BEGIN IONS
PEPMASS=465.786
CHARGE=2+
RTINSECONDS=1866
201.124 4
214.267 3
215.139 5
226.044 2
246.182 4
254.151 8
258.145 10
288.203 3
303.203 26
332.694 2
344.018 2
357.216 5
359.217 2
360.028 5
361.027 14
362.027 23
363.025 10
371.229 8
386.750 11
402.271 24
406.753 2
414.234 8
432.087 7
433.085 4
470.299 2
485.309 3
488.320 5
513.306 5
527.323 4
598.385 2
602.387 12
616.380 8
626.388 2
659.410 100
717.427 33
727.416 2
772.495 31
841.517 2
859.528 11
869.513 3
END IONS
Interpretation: ASLGK[Lactyl]VGVK (75%)
Precursor neutral mass: 929.557 Da
Labelled peaks: 201.124 is internal-SL | 246.182 is y2 | 254.151 is b3-H2O | 258.145 is internal-GK[Lactyl] | 303.203 is y3 | 357.216 is internal-GK[Lactyl]V | 371.229 is internal-LGK[Lactyl] | 386.750 is y7++ | 402.271 is y4 | 414.234 is internal-GK[Lactyl]VG | 470.299 is internal-LGK[Lactyl]V | 602.387 is y5 | 659.410 is y6 | 772.495 is y7 | 841.517 is y8-H2O | 859.528 is y8

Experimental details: The biological material was derived from Homo sapiens. The study asks whether the sirtuins SIRT1 and SIRT3 remove lysine lactylation (Kla) and which proteins they target. Proteins from wild-type, SIRT1 knockout and SIRT3 knockout HepG2 cells were digested, and lactylated or acetylated peptides were enriched with pan-specific antibodies and quantified. Sample details: strain: HepG2; material: cells; health: hepatoblastoma; genotype: SIRT1 knockout; extract: lysine lactylation peptide enrichment (pan anti-Kla). The protease used was trypsin. Fragmentation by HCD; spectra measured on Q Exactive HF.